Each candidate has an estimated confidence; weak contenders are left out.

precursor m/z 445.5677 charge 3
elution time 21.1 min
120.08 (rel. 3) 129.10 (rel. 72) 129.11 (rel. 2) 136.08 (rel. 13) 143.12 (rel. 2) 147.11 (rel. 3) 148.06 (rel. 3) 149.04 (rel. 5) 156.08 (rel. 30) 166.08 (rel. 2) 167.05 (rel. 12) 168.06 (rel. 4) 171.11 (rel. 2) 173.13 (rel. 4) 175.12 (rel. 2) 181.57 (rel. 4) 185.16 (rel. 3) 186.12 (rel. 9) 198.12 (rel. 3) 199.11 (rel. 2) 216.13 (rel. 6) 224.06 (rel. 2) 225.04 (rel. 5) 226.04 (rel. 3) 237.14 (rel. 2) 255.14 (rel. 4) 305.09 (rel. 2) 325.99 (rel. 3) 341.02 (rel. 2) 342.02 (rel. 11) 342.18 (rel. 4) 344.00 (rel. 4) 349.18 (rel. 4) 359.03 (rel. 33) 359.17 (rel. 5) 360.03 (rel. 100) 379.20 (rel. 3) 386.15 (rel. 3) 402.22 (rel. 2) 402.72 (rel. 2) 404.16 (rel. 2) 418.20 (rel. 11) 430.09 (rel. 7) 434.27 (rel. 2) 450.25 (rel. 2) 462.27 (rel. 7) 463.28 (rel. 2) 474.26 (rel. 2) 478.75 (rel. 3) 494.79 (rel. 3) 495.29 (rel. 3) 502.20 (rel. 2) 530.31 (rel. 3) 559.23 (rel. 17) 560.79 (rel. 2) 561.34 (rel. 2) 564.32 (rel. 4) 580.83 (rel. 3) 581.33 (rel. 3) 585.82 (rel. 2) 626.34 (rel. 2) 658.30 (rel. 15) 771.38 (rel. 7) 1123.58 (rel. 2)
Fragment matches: y1 +H at 156.08; y2 +V at 255.14; y3 +S at 342.18; y4 +C(cam) at 502.20; y5 +G at 559.23; y6 +V at 658.30; y7 +I at 771.38; y8++ +K at 450.25; y9++ +G at 478.75; b2 +SK at 216.13; b3 +Y at 379.20; b5 +GK at 564.32; y2-H2O at 237.14; b2-H2O at 198.12; b2-NH3 at 199.11; b4-H2O at 418.20; internal GC(cam)S at 305.09; internal KYG at 349.18; internal VGC(cam)S at 404.16; internal YGKI at 462.27; Imm-Y at 136.08
Matches: {"SKYGKIVGC(cam)SVH": 0.99}
PTMs: carbamidomethylation on C9
Formula: C58H95N17O17S
Theoretical neutral mass: 1333.6813 Da
Mass error: +0.0 ppm
Intensity explained: 29%
Cleavage: one end was not made by the enzyme
Stretches of unproven order: S1-K2

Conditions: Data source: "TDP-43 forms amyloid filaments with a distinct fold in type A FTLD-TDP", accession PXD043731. The sample under study is from Homo sapiens. Digestion protease: chymotrypsin. MS2 spectra: HCD, acquired on Orbitrap Eclipse.